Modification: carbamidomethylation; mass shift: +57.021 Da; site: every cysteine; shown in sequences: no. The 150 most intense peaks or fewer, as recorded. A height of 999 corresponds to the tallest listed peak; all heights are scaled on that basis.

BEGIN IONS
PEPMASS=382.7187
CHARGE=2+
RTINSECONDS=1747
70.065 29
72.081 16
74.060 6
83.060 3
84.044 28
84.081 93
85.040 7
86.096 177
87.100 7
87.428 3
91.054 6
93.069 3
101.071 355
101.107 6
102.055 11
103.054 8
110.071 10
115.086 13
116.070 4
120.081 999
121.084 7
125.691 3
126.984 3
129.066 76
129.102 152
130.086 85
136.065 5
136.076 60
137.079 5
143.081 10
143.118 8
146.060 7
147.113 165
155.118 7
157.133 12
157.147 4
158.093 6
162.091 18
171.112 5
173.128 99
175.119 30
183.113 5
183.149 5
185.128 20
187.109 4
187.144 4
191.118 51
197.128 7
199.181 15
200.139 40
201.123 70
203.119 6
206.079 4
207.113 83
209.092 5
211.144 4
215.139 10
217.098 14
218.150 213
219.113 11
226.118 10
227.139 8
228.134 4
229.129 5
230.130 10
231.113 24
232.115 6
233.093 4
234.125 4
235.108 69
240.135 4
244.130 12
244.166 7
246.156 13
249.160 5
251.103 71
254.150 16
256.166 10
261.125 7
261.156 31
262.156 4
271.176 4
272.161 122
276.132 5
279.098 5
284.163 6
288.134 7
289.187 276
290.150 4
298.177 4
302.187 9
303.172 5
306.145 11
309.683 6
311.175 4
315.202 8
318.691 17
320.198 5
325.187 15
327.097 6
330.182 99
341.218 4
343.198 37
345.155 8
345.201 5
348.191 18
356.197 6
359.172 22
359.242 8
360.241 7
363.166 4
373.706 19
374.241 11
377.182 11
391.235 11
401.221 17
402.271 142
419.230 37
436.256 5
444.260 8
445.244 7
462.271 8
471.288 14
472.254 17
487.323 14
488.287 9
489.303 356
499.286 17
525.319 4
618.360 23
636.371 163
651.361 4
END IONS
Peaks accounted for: 84.08 (imm(K-NH3)), 86.10 (imm(L/I)), 87.10 (imm(L/I) 13C), 101.07 (a2), 101.11 (imm(K)), 115.09 (internal AA-CO), 120.08 (imm(F)), 121.08 (imm(F) 13C), 129.07 (b2), 129.10 (y1-H2O), 130.09 (y1-NH3), 143.08 (internal AA), 147.11 (y1), 157.13 (internal IA-CO), 185.13 (internal IA), 191.12 (internal AF-CO), 200.14 (y2-H2O), 201.12 (y2-NH3), 207.11 (internal FS-CO), 217.10 (internal FS-H2O), 218.15 (y2), 219.11 (internal AF), 235.11 (internal FS), 256.17 (internal IAA), 271.18 (y3-H2O), 272.16 (y3-NH3), 276.13 (b3), 288.13 (internal AFS-H2O), 289.19 (y3), 306.15 (internal AFS), 309.68 (y6-H2O²⁺), 318.69 (y6²⁺), 330.18 (internal FSI-H2O), 343.20 (internal SIAA), 345.16 (b4-H2O), 345.20 (y7-H2O²⁺), 348.19 (internal FSI), 363.17 (b4), 402.27 (y4), 419.23 (internal AFSI), 471.29 (y5-H2O), 489.30 (y5), 618.36 (y6-H2O), 636.37 (y6)
Assignment: GAFSIAAK 99%
Modified residues: none | Matched intensity: 81% | Protein match: 1-acyl-sn-glycerol-3-phosphate acyltransferase (KIW84_010589, A0A9D4YMI0) | Protein positions: 249-256 | Precursor neutral mass: 763.423 Da

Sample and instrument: Source organism: Lathyrus oleraceus. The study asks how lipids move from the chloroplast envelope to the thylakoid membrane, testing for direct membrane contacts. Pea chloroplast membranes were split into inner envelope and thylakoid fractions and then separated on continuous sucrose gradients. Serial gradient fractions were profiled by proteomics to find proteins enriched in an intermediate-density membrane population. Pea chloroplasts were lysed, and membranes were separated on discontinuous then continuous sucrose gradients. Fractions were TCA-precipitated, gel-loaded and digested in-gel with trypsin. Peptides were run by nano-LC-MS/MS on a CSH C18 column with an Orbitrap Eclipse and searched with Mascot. Sample details: material: chloroplast membrane fraction; extract: sucrose gradient membrane fraction, in-gel tryptic digest. Proteins were cut into peptides with trypsin. MS/MS acquired on Orbitrap Eclipse.